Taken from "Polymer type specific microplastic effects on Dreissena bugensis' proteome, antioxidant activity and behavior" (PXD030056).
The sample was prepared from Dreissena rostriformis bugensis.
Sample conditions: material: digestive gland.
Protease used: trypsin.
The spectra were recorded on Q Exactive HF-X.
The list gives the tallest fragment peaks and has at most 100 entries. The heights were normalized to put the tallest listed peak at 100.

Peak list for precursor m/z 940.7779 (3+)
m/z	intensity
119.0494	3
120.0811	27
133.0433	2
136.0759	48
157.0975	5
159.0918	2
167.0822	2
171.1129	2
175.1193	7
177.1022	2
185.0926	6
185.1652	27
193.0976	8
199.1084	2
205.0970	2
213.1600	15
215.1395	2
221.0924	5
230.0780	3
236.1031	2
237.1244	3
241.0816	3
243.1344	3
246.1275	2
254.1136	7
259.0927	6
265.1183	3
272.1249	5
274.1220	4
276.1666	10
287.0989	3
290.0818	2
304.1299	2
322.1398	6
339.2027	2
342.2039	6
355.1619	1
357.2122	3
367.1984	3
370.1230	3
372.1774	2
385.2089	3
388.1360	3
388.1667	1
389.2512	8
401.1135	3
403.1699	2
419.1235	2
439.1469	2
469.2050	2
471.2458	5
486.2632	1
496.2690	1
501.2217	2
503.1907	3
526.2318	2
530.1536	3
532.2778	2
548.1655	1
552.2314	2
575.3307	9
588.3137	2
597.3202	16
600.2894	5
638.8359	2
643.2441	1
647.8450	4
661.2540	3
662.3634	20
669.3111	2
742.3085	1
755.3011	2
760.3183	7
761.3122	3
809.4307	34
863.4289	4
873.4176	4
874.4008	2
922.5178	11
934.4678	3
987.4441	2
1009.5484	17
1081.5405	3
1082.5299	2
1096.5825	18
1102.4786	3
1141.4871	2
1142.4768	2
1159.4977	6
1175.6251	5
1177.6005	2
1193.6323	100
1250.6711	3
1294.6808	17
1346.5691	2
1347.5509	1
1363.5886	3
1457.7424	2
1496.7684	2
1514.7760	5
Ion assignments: y1 +R = 175.1193, y2 +T = 276.1666, y3 +L = 389.2512, y4 +W = 575.3307, y5 +S = 662.3634, y6 +F = 809.4307, y7 +L = 922.5178, y8 +S = 1009.5484, y9 +S = 1096.5825, y10 +P = 1193.6323, y10²⁺ = 597.3202, y11 +T = 1294.6808, y11²⁺ = 647.8450, y12 +Y = 1457.7424, y13 +G = 1514.7760, b2 +VI = 213.1600, b3 +E = 342.2039, b4 +E = 471.2458, b5 +E = 600.2894, b6 +C[Carbamidomethyl] = 760.3183, b8 +LN = 987.4441, b9 +D = 1102.4786, b10 +G = 1159.4977, b12 +FG = 1363.5886, y8-H2O²⁺ = 496.2690, y10-H2O = 1175.6251, y10-H2O²⁺ = 588.3137, y11-H2O²⁺ = 638.8359, y13-H2O = 1496.7684, b6-H2O = 742.3085, b10-H2O = 1141.4871, b10-NH3 = 1142.4768, b12-NH3 = 1346.5691, a2 = 185.1652, int(PS-CO) = 157.0975, int(PS-H2O) = 167.0822, int(TP-CO) = 171.1129, int(GF-CO) = 177.1022, int(PS) = 185.0926, int(GY-CO) = 193.0976, int(TP) = 199.1084, int(GF) = 205.0970, int(LT) = 215.1395, int(GY) = 221.0924, int(ND) = 230.0780, int(YT-CO) = 237.1244, int(EE-H2O) = 241.0816, int(IE) = 243.1344, int(C[Carbamidomethyl]L-CO) = 246.1275, int(PSS-H2O) = 254.1136, int(EE) = 259.0927, int(YT) = 265.1183, int(PSS) = 272.1249, int(C[Carbamidomethyl]L) = 274.1220, int(NDG) = 287.0989, int(EC[Carbamidomethyl]) = 290.0818, int(GYT-H2O) = 304.1299, int(GYT) = 322.1398, int(EEE-H2O) = 370.1230, int(IEE) = 372.1774, int(PSSL) = 385.2089, int(EEE) = 388.1360, int(C[Carbamidomethyl]LN) = 388.1667, int(EEC[Carbamidomethyl]-H2O) = 401.1135, int(EEC[Carbamidomethyl]) = 419.1235, int(IEEE) = 501.2217, int(C[Carbamidomethyl]LND) = 503.1907, int(PSSLF) = 532.2778, int(EEEC[Carbamidomethyl]) = 548.1655, F immonium = 120.0811, C(cam) immonium = 133.0433, Y immonium = 136.0759, W immonium = 159.0918
Proposed peptide: VIEEEC[Carbamidomethyl]LNDGFGYTPSSLFSWLTR (confidence 99%)
Calculated mass: 2819.3112 Da | Intensity explained: 90% | Backbone bonds with an ion: 21 of 23 | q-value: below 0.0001 | Source protein: Proteasome subunit beta (DPMN_066479, A0A9D3YU37) | Location: 107-130 | Precursor neutral mass: 2819.312 Da